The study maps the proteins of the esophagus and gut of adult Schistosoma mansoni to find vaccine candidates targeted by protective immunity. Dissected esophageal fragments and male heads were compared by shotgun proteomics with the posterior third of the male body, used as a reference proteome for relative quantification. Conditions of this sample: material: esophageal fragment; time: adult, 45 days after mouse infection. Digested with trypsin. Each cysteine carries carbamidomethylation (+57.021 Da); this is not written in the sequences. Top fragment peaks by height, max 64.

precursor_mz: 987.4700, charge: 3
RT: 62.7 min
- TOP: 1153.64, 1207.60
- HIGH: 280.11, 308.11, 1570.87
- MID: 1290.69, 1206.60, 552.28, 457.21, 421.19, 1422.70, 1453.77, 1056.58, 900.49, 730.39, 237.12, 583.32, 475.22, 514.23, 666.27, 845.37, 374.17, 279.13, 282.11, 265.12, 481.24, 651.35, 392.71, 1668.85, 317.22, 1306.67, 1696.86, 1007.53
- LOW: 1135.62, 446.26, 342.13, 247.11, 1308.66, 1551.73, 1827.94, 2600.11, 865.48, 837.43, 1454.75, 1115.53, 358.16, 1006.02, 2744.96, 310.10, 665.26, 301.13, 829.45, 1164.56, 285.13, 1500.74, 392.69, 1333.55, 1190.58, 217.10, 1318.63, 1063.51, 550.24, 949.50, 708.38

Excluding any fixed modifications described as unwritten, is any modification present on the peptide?
Yes. On the peptide: cyclisation to pyroglutamate on the N-terminus.

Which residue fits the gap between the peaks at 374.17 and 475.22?
The peaks are 101.05 apart, matching threonine (T) with residue mass 101.05.

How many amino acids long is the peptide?
The peptide has 27 residues.

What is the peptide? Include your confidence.
(-17.03)-QVYTGTDSDNGLCLYHPGVAVFHEGLK [very strong, 99%]

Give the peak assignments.
317.22	y3
374.17	b3
446.26	y4
457.21	b4-H2O
475.22	b4
514.23	b5-H2O
583.32	y5
730.39	y6
829.45	y7
900.49	y8
1006.02	y18²⁺
1056.58	y10
1135.62	y11-H2O
1153.64	y11
1164.56	y21²⁺
1290.69	y12
1453.77	y13

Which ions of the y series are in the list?
y3, y4, y5, y6, y7, y8, y10, y11, y12, y13, y18 and y21.

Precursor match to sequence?
Theory gives m/z 987.4676; the error is then +2.4 ppm.